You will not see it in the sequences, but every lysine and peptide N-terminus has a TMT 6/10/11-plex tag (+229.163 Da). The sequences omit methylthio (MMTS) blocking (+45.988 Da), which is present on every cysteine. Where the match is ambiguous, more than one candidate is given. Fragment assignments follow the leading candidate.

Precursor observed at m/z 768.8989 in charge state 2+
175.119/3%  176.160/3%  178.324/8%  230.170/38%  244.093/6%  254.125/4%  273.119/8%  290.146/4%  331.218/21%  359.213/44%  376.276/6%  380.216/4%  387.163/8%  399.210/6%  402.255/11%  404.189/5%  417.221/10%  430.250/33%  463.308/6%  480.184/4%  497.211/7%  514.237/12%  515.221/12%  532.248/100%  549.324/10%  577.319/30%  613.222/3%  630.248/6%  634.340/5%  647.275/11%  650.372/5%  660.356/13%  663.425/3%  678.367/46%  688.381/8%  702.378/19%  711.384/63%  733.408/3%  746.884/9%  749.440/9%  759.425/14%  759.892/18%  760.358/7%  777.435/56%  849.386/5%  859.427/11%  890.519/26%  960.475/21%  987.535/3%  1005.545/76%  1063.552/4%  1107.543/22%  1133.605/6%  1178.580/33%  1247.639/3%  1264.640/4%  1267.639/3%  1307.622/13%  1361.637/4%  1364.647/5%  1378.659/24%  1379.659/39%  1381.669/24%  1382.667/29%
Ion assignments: 290.146 -> y2; 404.189 -> y3; 532.248 -> y4; 647.275 -> y5; 760.358 -> y6; 859.427 -> y7; 960.475 -> y8; 1107.543 -> y9; 1178.580 -> y10; 359.213 -> b1; 430.250 -> b2; 577.319 -> b3; 678.367 -> b4; 777.435 -> b5; 890.519 -> b6; 1005.545 -> b7; 1133.605 -> b8; 1247.639 -> b9; 702.378 -> b10^2; 273.119 -> y2-NH3; 387.163 -> y3-NH3; 514.237 -> y4-H2O; 515.221 -> y4-NH3; 630.248 -> y5-NH3; 660.356 -> b4-H2O; 759.425 -> b5-H2O; 987.535 -> b7-H2O; 331.218 -> a1; 402.255 -> a2; 549.324 -> a3; 650.372 -> a4; 749.440 -> a5; 759.892 -> p-H2O^2; 244.093 -> DQ internal; 399.210 -> QNR internal; 230.170 -> whole tag
Best match: EAFTVIDQNRD
Chance of being right: 99%
Mods: only the fixed ones | Molecular formula: C63[13C]4H106N17[15N]O23 | Calculated mass: 1535.7783 Da | Intensity explained: 71% | Bonds covered: 10 of 10 | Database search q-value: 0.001 | Specificity: one end was not made by the enzyme | Order not shown by the fragments: none

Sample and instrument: The sample was taken from Mus musculus. Proteins were cut into peptides with trypsin. Spectra were acquired on Orbitrap Fusion Lumos.